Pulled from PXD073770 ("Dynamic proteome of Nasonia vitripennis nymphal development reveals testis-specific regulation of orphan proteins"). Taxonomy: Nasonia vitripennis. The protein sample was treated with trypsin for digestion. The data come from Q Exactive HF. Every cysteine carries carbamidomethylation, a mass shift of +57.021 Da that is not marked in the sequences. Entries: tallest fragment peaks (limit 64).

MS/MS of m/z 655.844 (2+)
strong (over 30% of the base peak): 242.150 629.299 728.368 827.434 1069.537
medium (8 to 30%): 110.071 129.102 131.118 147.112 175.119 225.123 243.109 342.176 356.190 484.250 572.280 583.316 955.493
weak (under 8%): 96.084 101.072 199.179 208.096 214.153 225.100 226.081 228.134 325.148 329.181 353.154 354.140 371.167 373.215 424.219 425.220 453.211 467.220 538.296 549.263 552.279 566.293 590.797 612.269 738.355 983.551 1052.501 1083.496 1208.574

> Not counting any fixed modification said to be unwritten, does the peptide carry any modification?
The answer is no.

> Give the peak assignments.
175.119 = y1, 572.280 = y5, 629.299 = y6, 728.368 = y7, 827.434 = y8, 955.493 = y9, 1069.537 = y10, 242.150 = b2, 356.190 = b3, 484.250 = b4, 583.316 = b5, 612.269 = y6-NH3, 1052.501 = y10-NH3, 225.123 = b2-NH3, 467.220 = b4-NH3, 566.293 = b5-NH3, 214.153 = a2, 228.134 = int QV, 243.109 = int QN, 342.176 = int NQV, 371.167 = int QNQ, 101.072 = imm Q

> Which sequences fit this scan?
LQNQVVGPNGER (confidence 99%)

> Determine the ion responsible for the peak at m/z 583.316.
The identity of the m/z 583.316 peak is b5: the first 5 residues (LQNQV), charge 1+.